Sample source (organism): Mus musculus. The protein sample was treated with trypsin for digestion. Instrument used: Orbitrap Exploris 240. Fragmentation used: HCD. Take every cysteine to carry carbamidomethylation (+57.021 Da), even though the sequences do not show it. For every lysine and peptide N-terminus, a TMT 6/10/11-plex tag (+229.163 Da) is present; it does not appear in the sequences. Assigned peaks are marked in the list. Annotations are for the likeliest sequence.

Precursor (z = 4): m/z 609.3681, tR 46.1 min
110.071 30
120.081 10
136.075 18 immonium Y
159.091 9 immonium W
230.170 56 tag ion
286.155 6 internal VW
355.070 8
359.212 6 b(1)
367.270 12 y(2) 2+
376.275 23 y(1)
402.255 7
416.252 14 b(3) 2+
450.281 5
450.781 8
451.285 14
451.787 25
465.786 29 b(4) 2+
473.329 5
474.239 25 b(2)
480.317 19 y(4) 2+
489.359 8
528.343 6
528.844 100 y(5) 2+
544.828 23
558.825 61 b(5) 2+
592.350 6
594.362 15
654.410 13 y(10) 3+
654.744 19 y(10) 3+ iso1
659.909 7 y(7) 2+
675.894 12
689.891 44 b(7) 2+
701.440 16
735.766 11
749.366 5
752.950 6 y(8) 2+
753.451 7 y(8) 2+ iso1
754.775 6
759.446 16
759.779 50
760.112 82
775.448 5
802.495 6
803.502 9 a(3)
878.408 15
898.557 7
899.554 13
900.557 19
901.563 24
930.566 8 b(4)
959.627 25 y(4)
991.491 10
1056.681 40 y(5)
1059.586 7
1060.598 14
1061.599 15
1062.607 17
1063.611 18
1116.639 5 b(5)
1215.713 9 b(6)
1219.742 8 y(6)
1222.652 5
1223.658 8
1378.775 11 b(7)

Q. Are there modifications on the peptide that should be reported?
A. Negative.

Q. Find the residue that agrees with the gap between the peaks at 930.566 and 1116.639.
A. The step is 186.073; tryptophan (W) has residue mass 186.079 and matches it.

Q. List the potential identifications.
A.
* EDKVWVYPPEKK - 0.99

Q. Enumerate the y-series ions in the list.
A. y1, y2, y4, y5, y6, y7, y8 and y10.

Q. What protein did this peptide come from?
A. Hemopexin (Hpx, Q91X72), residues 112 to 123 (not unique: other genes encoding it, 1).

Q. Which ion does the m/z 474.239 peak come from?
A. m/z 474.239, ion b(2), the first 2 residues (ED), charge 1+.